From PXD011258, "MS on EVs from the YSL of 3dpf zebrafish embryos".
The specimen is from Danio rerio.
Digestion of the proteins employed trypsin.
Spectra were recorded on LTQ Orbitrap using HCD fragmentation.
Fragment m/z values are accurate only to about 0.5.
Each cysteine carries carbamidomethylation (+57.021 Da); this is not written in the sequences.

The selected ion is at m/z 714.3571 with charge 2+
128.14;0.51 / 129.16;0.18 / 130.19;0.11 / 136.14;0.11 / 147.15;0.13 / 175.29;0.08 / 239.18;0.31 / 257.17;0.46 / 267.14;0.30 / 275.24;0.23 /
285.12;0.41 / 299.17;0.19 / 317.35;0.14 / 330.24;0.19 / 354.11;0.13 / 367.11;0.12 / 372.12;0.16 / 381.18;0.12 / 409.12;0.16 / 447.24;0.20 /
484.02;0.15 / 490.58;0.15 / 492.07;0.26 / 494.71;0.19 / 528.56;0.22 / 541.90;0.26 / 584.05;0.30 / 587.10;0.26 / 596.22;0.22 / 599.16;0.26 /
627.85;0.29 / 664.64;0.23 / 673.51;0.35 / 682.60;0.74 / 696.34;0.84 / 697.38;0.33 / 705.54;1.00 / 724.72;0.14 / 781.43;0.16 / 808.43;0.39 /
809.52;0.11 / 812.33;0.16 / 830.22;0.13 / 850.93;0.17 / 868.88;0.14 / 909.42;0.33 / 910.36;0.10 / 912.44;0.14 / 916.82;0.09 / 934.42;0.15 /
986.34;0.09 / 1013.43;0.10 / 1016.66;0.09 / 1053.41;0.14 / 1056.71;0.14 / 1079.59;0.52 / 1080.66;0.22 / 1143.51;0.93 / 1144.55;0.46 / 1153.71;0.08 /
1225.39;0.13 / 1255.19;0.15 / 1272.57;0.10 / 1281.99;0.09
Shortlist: {"[Acetyl]-LESM[Oxidation]TYEQLKK": "80%"}
Measured neutral mass: 1426.700 Da
Fragment matches:
- a1, 128.14
- immonium Y, 136.14
- y1, 147.15
- a2, 257.17
- b2-H2O, 267.14
- y2, 275.24
- b2, 285.12
- b3-H2O, 354.11
- b3, 372.12
- precursor-H2O²⁺, 705.54
- y6, 808.43
- y6 13C, 809.52
- y7, 909.42
- y7 13C, 910.36
- b7, 912.44
- y9, 1143.51
- y9 13C, 1144.55
- y10, 1272.57